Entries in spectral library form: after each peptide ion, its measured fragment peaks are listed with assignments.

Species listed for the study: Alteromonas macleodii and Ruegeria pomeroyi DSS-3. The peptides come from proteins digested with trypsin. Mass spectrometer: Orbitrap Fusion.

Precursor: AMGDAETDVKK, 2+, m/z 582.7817
175.09 | 1000 [a2]; 962.48 | 938 [y9]; 203.09 | 328 [b2]; 790.43 | 266 [y7]; 275.21 | 241 [y2]; 374.28 | 178 [y3]; 481.74 | 162 [y9^2]; 590.35 | 157 [y5];
905.46 | 139 [y8]; 719.40 | 137 [y6]; 547.26 | 113 [y10^2]; 304.10 | 91 [internal MGD]; 944.47 | 90 [y9-H2O]; 489.30 | 88 [y4]; 670.27 | 74; 688.28 | 72;
589.21 | 72; 260.11 | 68 [b3]; 228.17 | 63 [internal VK]; 201.09 | 59 [internal AE]; 257.20 | 54 [y2-H2O]; 375.14 | 51 [b4]; 244.09 | 50 [internal GDA]; 189.07 | 50 [internal MG];
395.72 | 45 [y7^2]; 417.16 | 29 [internal DAET]; 660.28 | 27; 155.08 | 26; 571.20 | 25; 186.06 | 23; 456.18 | 22; 203.10 | 20;
346.13 | 19 [internal ETD]; 187.07 | 19 [internal DA]; 373.14 | 19 [internal GDAE]; 217.08 | 18 [internal TD]; 816.38 | 18; 576.27 | 18; 516.23 | 18; 834.38 | 17;
355.13 | 17; 173.09 | 16 [internal AE-CO]; 177.09 | 16; 173.06 | 15 [internal GD]; 327.13 | 13; 269.13 | 13
Estimated probability: 99%

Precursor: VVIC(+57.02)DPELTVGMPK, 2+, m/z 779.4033
199.14 | 1000 [b2]; 171.15 | 742 [a2]; 971.52 | 730 [y9]; 244.16 | 455 [y2]; 276.06 | 299 [internal C(+57.02)D]; 1086.55 | 287 [y10]; 1247.58 | 281 [y11 iso1]; 389.15 | 271 [internal IC(+57.02)D];
432.23 | 253 [y4]; 1246.58 | 250 [y11]; 274.12 | 186 [internal IC(+57.02)]; 1360.66 | 167 [y12 iso1]; 340.19 | 146 [internal PEL]; 632.34 | 129 [y6]; 312.23 | 121 [b3]; 1359.65 | 119 [y12];
185.16 | 113 [internal VI-CO]; 298.14 | 110; 531.30 | 102 [y5]; 227.10 | 99 [internal PE]; 486.27 | 95 [y9^2]; 745.43 | 94 [y7]; 423.22 | 82; 226.15 | 79 [y2-H2O];
246.13 | 76 [internal IC(+57.02)-CO]; 710.35 | 64; 652.36 | 61; 257.09 | 59; 441.23 | 57 [internal PELT]; 712.35 | 55; 267.21 | 55; 230.06 | 54;
187.11 | 52; 199.11 | 51 [internal PE-CO]; 579.31 | 48; 185.06 | 46; 872.37 | 46; 728.36 | 45; 213.16 | 45 [internal VI]; 175.12 | 44;
874.47 | 43 [y8]; 342.13 | 42 [internal DPE]; 1003.42 | 40; 375.21 | 40 [y3]; 522.29 | 39; 615.25 | 39; 502.16 | 39 [internal C(+57.02)DPE]; 844.43 | 37;
185.09 | 35; 587.28 | 33 [b5]; 373.19 | 33 [internal VIC(+57.02)]; 797.35 | 33; 943.52 | 33; 698.28 | 33; 258.14 | 33 [internal TVG]; 637.32 | 32;
597.33 | 30 [internal PELTVG]; 1229.56 | 30 [y11-NH3]; 157.13 | 28; 455.21 | 28 [internal DPEL]; 359.17 | 28; 556.26 | 27; 843.40 | 27; 260.11 | 26
Estimated probability: 99%

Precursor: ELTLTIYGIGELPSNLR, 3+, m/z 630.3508
586.33 | 1000 [y5]; 885.48 | 307 [y8]; 175.12 | 280 [y1]; 215.14 | 226 [a2]; 830.44 | 184; 185.16 | 171; 789.40 | 168; 699.42 | 145 [y6];
187.07 | 139 [internal GE]; 293.67 | 136 [y5^2]; 201.12 | 129; 159.09 | 123; 187.14 | 116; 522.29 | 115; 489.28 | 114 [y4]; 197.13 | 110;
635.38 | 102; 300.16 | 59 [internal IGE]; 828.46 | 59 [y7]; 243.13 | 58 [b2]; 199.18 | 58; 829.45 | 55; 298.17 | 54 [internal LPS]; 288.20 | 53 [y2];
540.30 | 47 [b5-H2O]; 171.11 | 46 [internal GI]; 213.16 | 46; 588.33 | 44; 173.09 | 44; 1055.58 | 43 [y10]; 936.49 | 42; 229.12 | 42;
873.47 | 40 [b8-H2O]; 201.09 | 39; 393.25 | 38; 570.30 | 38; 710.41 | 38; 560.94 | 37; 668.33 | 37; 157.13 | 37;
569.30 | 37 [y5-NH3]; 185.13 | 36; 435.27 | 36; 158.09 | 35 [y1-NH3]; 557.25 | 34; 227.10 | 32; 156.08 | 32; 211.14 | 31 [internal LP];
155.08 | 30; 284.12 | 28; 183.15 | 28 [internal LP-CO]; 185.09 | 28 [internal PS]; 199.11 | 24; 171.15 | 23; 170.05 | 22; 169.13 | 22;
157.64 | 21
Estimated probability: 99%

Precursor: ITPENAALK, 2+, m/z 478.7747
371.71 | 1000 [y7^2]; 742.41 | 918 [y7]; 187.14 | 653 [a2]; 859.46 | 451; 772.43 | 377; 215.14 | 347 [b2]; 558.34 | 342; 483.22 | 296 [internal PENAA];
645.36 | 289 [y6]; 516.31 | 261 [y5]; 657.40 | 222; 341.15 | 218 [internal PEN]; 415.72 | 214; 733.37 | 208; 430.28 | 197; 412.18 | 190 [internal PENA];
227.10 | 183; 187.11 | 162; 175.12 | 155; 246.18 | 155; 199.11 | 146; 302.13 | 144; 284.12 | 126; 455.22 | 122;
317.19 | 120; 466.19 | 118; 159.11 | 115; 596.30 | 114 [internal PENAAL]; 257.12 | 109 [internal NAA]; 200.14 | 109; 730.38 | 105; 654.36 | 100;
568.31 | 98; 614.32 | 98; 585.25 | 95; 260.20 | 93 [y2]; 442.28 | 92; 331.23 | 83 [y3]; 402.27 | 82 [y4]; 617.30 | 82;
155.08 | 80; 152.11 | 79; 579.28 | 78; 228.13 | 74; 201.12 | 73; 755.40 | 69; 200.10 | 66; 541.31 | 59;
543.28 | 57; 563.27 | 54; 843.46 | 52 [y8]; 830.42 | 52; 422.23 | 51 [y8^2]; 255.15 | 49; 853.45 | 49; 438.20 | 48;
186.09 | 47; 627.34 | 46 [y6-H2O]; 370.21 | 46 [internal NAAL]; 183.08 | 45; 169.13 | 45; 158.09 | 44; 676.35 | 44; 297.12 | 42
Estimated probability: 99%